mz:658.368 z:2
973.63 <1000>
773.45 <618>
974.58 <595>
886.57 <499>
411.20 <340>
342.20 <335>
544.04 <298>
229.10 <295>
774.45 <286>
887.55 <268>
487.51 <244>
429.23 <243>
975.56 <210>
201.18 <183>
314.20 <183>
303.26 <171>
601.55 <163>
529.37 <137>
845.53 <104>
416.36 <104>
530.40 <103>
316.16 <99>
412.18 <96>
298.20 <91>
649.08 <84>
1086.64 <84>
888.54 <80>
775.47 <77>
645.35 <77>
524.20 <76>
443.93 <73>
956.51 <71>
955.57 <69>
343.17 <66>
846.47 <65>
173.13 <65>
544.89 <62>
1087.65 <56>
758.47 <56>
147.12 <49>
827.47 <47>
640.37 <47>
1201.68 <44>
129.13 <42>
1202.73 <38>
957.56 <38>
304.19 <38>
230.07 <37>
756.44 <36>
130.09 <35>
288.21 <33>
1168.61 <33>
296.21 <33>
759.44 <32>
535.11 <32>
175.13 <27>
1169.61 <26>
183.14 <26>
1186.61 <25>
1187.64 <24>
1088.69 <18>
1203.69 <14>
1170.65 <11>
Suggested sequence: DLISLLMTANPK - tentative, 50%; alternatively DLLSLLMTANPK - tentative, 50%
Observed mass: 1314.721 Da
Fragment ions (best match): y9 (974.58) | b4-H2O or y4-H2O (411.20) | b3 (342.20) | b2 (229.10) | y7 (774.45) | y8 or b8 (887.55) | y4 or b4 (429.23) | y9 13C (975.56) | a2 (201.18) | a3 (314.20) | y7 13C (775.47) | b5-H2O (524.20) | y9-H2O (956.51) | a7 (758.47) | y1 (147.12) | y1-H2O (129.13) | y7-H2O (756.44) | b11 (1169.61) | b11 13C (1170.65)

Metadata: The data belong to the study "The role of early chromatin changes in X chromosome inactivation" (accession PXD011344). Species sampled: Mus musculus. Experimental condition: strain: TX1072 female embryonic stem cell line or derived clone; material: embryonic stem cell nuclear extract; extract: anti-FLAG immunoprecipitation, on-bead digest. For digestion, trypsin was used. The measurements used Orbitrap Fusion as the mass spectrometer and HCD for fragmentation. MS2 resolution: low (0.5 m/z tolerance).